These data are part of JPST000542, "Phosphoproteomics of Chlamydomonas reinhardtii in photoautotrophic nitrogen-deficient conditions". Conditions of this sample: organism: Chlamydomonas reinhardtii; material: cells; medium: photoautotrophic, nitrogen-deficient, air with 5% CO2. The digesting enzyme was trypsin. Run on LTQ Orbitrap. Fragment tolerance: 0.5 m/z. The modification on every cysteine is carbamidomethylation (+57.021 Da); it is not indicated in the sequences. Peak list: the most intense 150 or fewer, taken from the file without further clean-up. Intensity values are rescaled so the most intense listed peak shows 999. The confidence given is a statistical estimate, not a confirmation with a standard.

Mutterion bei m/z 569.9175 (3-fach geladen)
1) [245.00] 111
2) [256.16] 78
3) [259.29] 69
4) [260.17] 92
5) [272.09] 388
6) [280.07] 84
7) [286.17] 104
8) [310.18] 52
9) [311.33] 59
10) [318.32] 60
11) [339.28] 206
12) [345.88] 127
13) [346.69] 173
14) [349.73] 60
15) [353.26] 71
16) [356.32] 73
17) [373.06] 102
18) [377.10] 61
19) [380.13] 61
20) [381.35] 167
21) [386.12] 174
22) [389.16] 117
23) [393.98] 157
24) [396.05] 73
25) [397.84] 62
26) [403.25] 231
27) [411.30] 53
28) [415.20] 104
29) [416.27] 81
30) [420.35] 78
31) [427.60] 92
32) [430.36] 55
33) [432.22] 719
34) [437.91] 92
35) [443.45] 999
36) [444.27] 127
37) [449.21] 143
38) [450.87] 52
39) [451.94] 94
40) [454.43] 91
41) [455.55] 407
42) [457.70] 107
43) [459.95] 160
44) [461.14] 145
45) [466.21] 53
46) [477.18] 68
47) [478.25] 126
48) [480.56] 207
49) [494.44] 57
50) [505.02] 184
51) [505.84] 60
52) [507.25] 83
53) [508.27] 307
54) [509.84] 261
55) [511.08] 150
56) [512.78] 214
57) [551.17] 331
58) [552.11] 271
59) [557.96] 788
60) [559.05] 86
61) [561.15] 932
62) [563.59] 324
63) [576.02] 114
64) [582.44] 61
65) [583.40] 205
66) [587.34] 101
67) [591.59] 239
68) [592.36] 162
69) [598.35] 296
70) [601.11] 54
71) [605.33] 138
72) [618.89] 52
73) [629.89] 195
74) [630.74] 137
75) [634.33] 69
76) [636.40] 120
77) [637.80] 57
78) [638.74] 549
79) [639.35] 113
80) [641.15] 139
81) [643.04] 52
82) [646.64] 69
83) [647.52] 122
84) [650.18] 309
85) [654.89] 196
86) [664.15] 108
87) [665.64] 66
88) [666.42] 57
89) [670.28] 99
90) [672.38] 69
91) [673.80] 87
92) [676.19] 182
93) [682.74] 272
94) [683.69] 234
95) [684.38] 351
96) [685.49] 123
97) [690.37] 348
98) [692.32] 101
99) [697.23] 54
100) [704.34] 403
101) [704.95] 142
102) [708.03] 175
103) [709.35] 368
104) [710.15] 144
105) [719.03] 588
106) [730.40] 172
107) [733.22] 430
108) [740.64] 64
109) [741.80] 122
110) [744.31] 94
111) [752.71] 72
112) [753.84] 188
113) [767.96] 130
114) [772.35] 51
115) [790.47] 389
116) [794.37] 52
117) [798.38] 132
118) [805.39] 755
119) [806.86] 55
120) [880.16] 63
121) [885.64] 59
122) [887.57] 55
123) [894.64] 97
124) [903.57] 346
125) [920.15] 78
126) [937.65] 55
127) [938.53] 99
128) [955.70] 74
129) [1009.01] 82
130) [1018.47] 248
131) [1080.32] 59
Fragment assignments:
272.09,y_2
339.28,b_3
346.69,b_7-H3PO4++
403.25,b_8-H3PO4++ or y_6++
415.20,y_3-NH3
432.22,y_3
443.45,b_8-H2O++
459.95,y_7++
509.84,b_9++
561.15,y_4
634.33,b_5
638.74,b_11++
672.38,y_5-H2O
690.37,y_5
719.03,b_12++
733.22,b_6
772.35,b_7-H2O
790.47,y_13++ or b_7
805.39,y_6
903.57,b_8
1018.47,b_9
Candidate: QPIS(+79.97)QVGLDEECPR
Chance of being right: 0.98
PTMs: phosphorylation on S4; Chemical formula: C67H111N20O28PS; Matched intensity: 35%; Bonds covered: 9 of 13; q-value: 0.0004; Stretches of unproven order: Q1-I3, S4-Q5, P13-R14